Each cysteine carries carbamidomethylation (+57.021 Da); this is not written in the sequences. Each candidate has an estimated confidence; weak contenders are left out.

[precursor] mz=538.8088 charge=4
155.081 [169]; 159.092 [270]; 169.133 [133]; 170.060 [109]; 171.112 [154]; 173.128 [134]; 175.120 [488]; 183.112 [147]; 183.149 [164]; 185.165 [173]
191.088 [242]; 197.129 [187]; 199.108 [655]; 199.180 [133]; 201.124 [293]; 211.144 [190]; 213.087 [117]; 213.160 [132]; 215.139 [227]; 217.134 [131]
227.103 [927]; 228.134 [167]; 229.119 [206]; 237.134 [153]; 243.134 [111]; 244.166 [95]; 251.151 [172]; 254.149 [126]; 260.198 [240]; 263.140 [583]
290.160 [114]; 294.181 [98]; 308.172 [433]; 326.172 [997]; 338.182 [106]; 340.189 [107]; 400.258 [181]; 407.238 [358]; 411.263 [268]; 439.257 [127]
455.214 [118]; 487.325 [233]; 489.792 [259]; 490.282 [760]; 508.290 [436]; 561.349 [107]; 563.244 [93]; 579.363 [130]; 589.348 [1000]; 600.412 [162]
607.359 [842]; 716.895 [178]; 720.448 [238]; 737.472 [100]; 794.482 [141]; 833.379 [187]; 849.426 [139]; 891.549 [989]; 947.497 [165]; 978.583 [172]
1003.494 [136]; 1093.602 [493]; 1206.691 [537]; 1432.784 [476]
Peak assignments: 155.08: internal-PG, 171.11: b2, 173.13: internal-VT-CO, 183.11: internal-VT-H2O, 183.15: internal-IP-CO, 185.17: internal-VI-CO, 199.11: internal-PE-CO, 201.12: internal-VT, 211.14: internal-IP, 213.16: internal-VI, 215.14: internal-EI-CO, 227.10: internal-PE, 228.13: internal-GAV, 229.12: internal-ID, 237.13: internal-HV, 243.13: internal-EI, 244.17: y5^2, 251.15: internal-LH, 260.20: y2, 290.16: b3-H2O, 308.17: b3, 338.18: internal-HVT, 340.19: internal-IPE, 407.24: b4, 411.26: internal-TVIP, 439.26: internal-VIPE, 455.21: internal-PEID, 487.33: y5, 489.79: y10^2, 490.28: b5-H2O, 508.29: b5, 579.36: a6, 589.35: b6-H2O, 600.41: y6, 607.36: b6, 716.90: y14^2, 720.45: b7, 737.47: y7, 794.48: y8, 891.55: y9, 978.58: y10, 1093.60: y11, 1206.69: y12, 1432.78: y14
Leading candidate: GLHVTVIPEIDSPGHLGAVLK
Conf.: 0.99
Modifications: none | Molecular formula: C98H162N26O28 | Calculated monoisotopic mass: 2151.2052 Da | Explained intensity: 74% | Bond coverage: 15 of 20 | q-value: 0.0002 | Species: Streptomyces rimosus | Neutral mass: 2151.206 Da

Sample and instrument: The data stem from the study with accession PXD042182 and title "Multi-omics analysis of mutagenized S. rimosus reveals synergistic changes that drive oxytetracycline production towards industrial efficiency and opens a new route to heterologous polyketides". Biological source: Streptomyces rimosus subsp. rimosus. The sample: material: cells. Cleaved with trypsin. Source instrument: Q Exactive HF. Fragment m/z values are singly charged equivalents where a charge could be assigned, and as recorded otherwise.